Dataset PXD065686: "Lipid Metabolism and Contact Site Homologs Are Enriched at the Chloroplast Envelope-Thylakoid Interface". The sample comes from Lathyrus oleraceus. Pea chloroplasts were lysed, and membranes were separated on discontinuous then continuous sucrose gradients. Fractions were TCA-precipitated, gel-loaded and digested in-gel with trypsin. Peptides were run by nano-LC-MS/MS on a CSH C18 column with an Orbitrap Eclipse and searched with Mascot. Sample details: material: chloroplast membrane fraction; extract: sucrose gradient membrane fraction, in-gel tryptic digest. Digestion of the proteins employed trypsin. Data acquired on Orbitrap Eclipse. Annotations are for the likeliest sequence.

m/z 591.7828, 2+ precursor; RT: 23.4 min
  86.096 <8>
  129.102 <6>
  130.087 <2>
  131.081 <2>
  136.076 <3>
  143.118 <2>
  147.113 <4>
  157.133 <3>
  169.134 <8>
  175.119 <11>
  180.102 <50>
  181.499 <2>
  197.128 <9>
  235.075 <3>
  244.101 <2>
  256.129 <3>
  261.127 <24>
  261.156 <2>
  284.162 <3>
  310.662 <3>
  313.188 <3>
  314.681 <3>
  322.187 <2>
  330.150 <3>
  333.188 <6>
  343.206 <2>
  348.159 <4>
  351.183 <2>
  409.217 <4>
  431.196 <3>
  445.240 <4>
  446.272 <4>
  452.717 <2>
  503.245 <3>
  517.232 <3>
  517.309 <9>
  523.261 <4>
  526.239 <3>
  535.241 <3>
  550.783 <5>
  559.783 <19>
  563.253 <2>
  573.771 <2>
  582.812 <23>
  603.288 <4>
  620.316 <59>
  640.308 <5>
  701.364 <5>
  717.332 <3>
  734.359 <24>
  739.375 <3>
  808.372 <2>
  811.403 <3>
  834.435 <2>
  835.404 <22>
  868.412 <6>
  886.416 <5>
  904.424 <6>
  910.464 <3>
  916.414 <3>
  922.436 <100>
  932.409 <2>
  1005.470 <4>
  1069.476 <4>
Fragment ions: [(175.119, "y1"), (322.187, "y2"), (409.217, "y3"), (523.261, "y4"), (620.316, "y5"), (310.662, "y5^2"), (734.359, "y6"), (835.404, "y7"), (922.436, "y8"), (1069.476, "y9"), (535.241, "y9^2"), (261.127, "b2"), (348.159, "b3"), (563.253, "b5"), (603.288, "y5-NH3"), (717.332, "y6-NH3"), (904.424, "y8-H2O"), (452.717, "y8-H2O^2"), (1005.470, "y9-CH4SO"), (503.245, "y9-CH4SO^2"), (526.239, "y9-H2O^2"), (197.128, "b2-CH4SO"), (284.162, "b3-CH4SO"), (330.150, "b3-H2O"), (431.196, "b4-H2O"), (559.783, "precursor-CH4SO^2"), (235.075, "internal M(ox)S"), (86.096, "Imm-L/I")]
Possible peptides:
1. LM(ox)STNPNSFR	almost certain, 99%
Molecular formula: C49H79N15O17S | Calculated mass: 1181.5499 Da | Precursor mass error: +1.0 ppm | Share of listed intensity explained: 64% | Bonds covered: 9 of 9 | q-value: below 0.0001 | Measured neutral mass: 1181.551 Da | Residues the ladder does not order: none